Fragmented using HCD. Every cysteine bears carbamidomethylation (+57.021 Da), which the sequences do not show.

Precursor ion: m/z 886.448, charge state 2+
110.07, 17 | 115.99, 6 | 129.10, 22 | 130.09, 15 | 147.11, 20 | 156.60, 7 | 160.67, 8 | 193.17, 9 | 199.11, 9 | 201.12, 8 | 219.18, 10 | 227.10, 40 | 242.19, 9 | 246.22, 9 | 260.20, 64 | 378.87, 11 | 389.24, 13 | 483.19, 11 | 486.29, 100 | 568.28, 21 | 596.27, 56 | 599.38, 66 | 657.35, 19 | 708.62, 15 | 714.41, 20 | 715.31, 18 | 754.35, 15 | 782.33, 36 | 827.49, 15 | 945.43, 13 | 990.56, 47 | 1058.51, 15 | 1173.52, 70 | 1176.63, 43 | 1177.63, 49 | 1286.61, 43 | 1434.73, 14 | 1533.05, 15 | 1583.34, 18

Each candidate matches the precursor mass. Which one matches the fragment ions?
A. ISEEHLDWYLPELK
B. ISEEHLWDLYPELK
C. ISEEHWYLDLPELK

Option C.

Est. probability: 0.99
Annotation: 110.07: immonium H; 129.10: y(1)-H2O; 130.09: y(1)-NH3; 147.11: y(1); 199.11: PE-CO internal; 201.12: b(2); 227.10: PE internal; 242.19: y(2)-H2O; 260.20: y(2); 389.24: y(3); 486.29: y(4); 568.28: a(5); 596.27: b(5); 599.38: y(5); 657.35: y(10)(2+); 714.41: y(6); 827.49: y(7); 945.43: b(7); 990.56: y(8); 1058.51: b(8); 1173.52: b(9); 1176.63: y(9); 1177.63: y(9) iso1; 1286.61: b(10)